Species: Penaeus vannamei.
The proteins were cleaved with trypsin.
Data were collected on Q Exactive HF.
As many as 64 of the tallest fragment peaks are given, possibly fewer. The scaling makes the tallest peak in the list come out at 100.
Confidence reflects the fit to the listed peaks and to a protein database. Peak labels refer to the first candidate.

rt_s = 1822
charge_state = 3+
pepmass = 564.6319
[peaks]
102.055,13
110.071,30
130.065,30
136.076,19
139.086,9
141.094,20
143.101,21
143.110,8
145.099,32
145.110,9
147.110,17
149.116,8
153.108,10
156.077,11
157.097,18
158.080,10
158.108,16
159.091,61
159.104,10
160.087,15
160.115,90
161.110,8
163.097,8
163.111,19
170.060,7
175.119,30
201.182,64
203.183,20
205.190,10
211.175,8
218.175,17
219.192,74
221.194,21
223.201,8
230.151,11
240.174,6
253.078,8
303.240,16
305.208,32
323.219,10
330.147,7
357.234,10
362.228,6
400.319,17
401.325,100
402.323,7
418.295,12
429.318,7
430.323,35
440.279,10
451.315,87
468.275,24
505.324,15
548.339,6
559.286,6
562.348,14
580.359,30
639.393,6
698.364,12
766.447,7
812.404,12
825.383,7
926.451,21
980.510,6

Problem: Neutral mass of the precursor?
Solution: 1690.874 Da, obtained as 3 × (m/z − 1.00728).

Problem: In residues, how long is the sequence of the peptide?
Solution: 8 residues long.

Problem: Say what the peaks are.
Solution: {"imm. E": 102.06, "imm. Y": 136.08, "imm. W": 159.09, "a1": 440.28, "y1": 451.32, "b1": 468.28, "y2-H2O": 562.35, "y2": 580.36, "b3": 698.36, "b4": 812.40, "b5": 926.45}

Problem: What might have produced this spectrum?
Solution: (+304.21)-YTENNWEK(+304.21)
ID confidence: firm, 99%